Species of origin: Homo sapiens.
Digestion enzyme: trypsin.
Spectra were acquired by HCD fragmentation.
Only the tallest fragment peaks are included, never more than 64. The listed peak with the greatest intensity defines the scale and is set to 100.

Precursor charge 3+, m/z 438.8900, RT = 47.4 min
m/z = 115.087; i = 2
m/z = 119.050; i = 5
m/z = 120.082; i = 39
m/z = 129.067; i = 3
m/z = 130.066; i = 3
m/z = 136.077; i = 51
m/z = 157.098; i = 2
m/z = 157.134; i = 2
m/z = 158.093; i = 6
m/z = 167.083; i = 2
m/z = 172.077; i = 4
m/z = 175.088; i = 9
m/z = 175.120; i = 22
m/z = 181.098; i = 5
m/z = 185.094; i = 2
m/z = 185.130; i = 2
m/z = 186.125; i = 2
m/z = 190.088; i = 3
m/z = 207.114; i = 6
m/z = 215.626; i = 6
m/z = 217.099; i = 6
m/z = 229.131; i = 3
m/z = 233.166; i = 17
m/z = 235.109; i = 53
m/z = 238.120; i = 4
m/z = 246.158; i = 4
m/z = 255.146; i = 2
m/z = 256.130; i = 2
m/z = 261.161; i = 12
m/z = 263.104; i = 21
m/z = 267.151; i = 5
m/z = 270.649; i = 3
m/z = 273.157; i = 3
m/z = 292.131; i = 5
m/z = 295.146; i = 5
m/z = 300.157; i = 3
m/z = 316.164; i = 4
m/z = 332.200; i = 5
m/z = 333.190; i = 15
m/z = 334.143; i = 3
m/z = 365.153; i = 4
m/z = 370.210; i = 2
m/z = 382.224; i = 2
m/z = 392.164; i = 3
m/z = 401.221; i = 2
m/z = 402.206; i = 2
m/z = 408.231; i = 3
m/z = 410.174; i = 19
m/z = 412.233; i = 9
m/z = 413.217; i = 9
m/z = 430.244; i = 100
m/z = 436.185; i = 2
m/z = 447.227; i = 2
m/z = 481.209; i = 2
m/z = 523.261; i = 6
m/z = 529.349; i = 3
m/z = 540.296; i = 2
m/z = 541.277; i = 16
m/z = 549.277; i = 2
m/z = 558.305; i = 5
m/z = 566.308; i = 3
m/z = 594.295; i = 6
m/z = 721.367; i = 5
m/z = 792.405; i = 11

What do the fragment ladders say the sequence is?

The precursor m/z of 438.8900 at charge 3+ translates to a neutral mass of 1313.648 Da.

Beginning at water plus a proton (19.018), read the y ions from the C-terminus:
y1 175.120: +156.102 = R
y2 246.158: +71.038 = A
y3 333.190: +87.032 = S
y4 430.244: +97.054 = P
y5 558.305: +128.061 = Q
y6 721.367: +163.062 = Y
y7 792.405: +71.038 = A
Gap between the last y ion and the whole peptide (MH+): 522.25 = residues left unassigned

With a proton (1.007) as the starting point, the b ladder from the N-terminus reads:
b2 263.104: +262.097 = a gap that could be D + F, or M + M
b3 410.174: +147.070 = F
b4 523.261: +113.087 = L/I
b5 594.295: +71.034 = A

That gives {262.097}FLAYQPSAR; these steps do not settle the rest. Read L as L or I.

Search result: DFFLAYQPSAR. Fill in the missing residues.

DF weighs 262.095, for the gap of 262.097.
Its calculated mass is 1313.640 Da, and the precursor gives 1313.648.

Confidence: confident
Assignments: 120.082 (imm. F), 136.077 (imm. Y), 157.098 (PS-CO internal), 157.134 (LA-CO internal), 158.093 (y1-NH3), 167.083 (PS-H2O internal), 175.120 (y1), 185.094 (PS internal), 185.130 (LA internal), 207.114 (y4-NH3^2), 215.626 (y4^2), 229.131 (y2-NH3), 233.166 (FL-CO internal), 235.109 (a2), 238.120 (PSA-H2O internal), 246.158 (y2), 256.130 (PSA internal), 261.161 (FL internal), 263.104 (b2), 267.151 (FF-CO internal), 270.649 (y5-H2O^2), 292.131 (YQ internal), 295.146 (FF internal), 316.164 (y3-NH3), 332.200 (FLA internal), 333.190 (y3), 392.164 (b3-H2O), 408.231 (FFL internal), 410.174 (b3), 412.233 (y4-H2O), 413.217 (y4-NH3), 430.244 (y4), 523.261 (b4), 540.296 (y5-H2O), 541.277 (y5-NH3), 558.305 (y5), 594.295 (b5), 721.367 (y6), 792.405 (y7)